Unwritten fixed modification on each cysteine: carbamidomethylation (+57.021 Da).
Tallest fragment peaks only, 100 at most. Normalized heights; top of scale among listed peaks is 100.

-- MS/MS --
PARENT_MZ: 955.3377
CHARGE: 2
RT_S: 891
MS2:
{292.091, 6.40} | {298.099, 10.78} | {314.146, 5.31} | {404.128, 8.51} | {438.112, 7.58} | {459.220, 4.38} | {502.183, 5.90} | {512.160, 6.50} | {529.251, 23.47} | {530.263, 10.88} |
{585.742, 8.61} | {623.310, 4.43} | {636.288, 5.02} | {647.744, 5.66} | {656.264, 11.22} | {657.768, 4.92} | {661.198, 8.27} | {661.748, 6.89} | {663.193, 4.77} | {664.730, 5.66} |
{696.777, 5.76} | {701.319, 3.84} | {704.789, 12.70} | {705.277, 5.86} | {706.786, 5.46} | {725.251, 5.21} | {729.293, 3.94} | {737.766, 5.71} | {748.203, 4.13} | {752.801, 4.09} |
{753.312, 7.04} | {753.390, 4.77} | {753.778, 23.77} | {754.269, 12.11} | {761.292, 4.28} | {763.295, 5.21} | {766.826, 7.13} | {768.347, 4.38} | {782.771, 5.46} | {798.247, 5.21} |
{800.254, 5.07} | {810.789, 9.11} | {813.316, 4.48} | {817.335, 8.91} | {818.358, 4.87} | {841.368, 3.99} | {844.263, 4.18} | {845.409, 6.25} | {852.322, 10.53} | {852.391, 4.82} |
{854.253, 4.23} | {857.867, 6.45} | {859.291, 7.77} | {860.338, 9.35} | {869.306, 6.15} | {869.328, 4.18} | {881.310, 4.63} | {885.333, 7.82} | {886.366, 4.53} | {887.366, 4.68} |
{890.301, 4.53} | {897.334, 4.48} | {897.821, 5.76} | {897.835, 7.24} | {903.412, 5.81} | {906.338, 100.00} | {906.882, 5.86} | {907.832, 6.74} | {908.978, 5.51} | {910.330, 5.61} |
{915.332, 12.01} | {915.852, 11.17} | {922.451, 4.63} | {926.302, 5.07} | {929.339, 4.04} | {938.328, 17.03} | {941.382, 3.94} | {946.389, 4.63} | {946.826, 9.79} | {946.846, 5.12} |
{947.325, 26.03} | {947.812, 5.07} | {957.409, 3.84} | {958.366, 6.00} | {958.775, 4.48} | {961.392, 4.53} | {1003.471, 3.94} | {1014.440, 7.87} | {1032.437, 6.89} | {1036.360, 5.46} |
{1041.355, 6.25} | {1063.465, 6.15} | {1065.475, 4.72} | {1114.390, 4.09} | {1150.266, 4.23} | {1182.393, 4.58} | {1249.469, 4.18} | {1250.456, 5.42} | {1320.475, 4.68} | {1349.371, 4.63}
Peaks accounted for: 529.251 is y4, 817.335 is y6, 1041.355 is y8, 1249.469 is y10, 753.778 is y12²⁺, 810.789 is y13²⁺, 404.128 is b3, 661.198 is b5, 798.247 is b6, 869.306 is b7, 926.302 is b8, 886.366 is y7-H3PO4, 1014.440 is y9-H3PO4, 656.264 is y11-H3PO4²⁺, 704.789 is y12-H3PO4²⁺, 906.338 is precursor-H3PO4²⁺, 946.826 is precursor-NH3²⁺, 887.366 is y7-H3PO4 13C
Likeliest peptide: CENPCHAGS(+79.97)CQPCPR
ID confidence: 99%
Theoretical neutral mass: 1908.6525 Da; Matched intensity: 34%; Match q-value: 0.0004; Protein: NF-X1-type zinc finger protein NFXL1 (NFXL1, Q6ZNB6); Taxon: Homo sapiens; Neutral mass: 1908.661 Da; Order not fixed by the main ion series: C1-E2, P4-C5, C10-Q11, P12-R15

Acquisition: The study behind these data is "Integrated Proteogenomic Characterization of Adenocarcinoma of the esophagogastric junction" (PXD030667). Material from Homo sapiens was analysed. Peptides were generated by digestion with trypsin. The mass spectrometer used for acquisition was autoflex.